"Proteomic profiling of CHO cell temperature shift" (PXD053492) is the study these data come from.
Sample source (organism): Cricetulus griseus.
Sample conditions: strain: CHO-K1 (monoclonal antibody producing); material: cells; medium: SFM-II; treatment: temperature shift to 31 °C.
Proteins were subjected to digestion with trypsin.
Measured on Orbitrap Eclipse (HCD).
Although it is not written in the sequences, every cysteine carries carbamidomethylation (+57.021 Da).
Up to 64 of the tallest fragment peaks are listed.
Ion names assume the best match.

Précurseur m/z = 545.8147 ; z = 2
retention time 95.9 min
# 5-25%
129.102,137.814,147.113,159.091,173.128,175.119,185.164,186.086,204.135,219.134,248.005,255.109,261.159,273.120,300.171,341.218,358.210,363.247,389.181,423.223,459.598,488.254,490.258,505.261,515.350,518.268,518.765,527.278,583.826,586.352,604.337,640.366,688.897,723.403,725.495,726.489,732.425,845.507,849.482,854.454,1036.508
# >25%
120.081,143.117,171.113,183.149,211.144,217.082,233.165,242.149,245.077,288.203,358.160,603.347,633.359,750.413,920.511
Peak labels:
175.119 y1 +R
288.203 y2 +I
490.258 y4 +SD
603.347 y5 +I
750.413 y6 +F
849.482 y7 +V
920.511 y8 +A
171.113 b2 +GL
242.149 b3 +A
341.218 b4 +V
143.117 a2
120.081 immonium F
Rank 1: GLAVFISDIR, probability 99%
Modified residues: none; Formula: C50H83N13O14; Calculated mass: 1089.6182 Da; Mass error: -3.1 ppm; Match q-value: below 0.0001; Order not fixed by the main ion series: G1-L2, S7-D8